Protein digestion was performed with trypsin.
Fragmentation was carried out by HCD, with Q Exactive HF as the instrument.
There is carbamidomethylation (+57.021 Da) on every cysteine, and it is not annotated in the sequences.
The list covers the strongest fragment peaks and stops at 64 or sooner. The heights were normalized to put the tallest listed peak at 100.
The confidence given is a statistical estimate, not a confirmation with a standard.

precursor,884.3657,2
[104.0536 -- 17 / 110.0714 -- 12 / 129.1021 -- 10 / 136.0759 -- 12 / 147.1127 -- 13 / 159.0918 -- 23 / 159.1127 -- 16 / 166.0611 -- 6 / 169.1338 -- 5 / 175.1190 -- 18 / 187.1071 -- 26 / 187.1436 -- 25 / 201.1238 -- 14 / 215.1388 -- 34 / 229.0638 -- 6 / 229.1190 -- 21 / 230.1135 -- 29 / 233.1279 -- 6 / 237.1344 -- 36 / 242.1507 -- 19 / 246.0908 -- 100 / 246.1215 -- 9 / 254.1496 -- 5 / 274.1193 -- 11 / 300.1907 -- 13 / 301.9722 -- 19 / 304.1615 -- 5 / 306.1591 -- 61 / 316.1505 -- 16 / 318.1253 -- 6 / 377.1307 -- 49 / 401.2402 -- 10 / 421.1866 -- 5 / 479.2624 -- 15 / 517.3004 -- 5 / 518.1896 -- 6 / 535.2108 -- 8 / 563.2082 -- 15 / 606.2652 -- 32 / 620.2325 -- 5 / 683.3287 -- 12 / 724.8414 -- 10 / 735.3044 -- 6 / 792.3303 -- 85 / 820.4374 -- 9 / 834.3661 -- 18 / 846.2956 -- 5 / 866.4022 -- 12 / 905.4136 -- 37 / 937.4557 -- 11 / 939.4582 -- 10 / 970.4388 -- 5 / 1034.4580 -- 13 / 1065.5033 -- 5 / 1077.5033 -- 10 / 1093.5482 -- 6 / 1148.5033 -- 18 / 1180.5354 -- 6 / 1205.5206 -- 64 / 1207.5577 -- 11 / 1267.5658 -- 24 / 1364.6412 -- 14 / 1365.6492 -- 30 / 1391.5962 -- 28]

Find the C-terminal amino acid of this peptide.
Arginine, i.e. R.

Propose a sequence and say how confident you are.
MNMWGNEIGEGGADMR
Assignment confidence: 99%

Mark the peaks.
- y1, 175.1190
- y2, 306.1591
- y3, 421.1866
- y6, 606.2652
- y7, 735.3044
- y8, 792.3303
- y9, 905.4136
- y10, 1034.4580
- y11, 1148.5033
- y12, 1205.5206
- y13, 1391.5962
- b2, 246.0908
- b3, 377.1307
- b4, 563.2082
- b5, 620.2325
- b2-NH3, 229.0638
- b7-NH3, 846.2956
- int(MW), 318.1253
- Imm-M, 104.0536
- Imm-W, 159.0918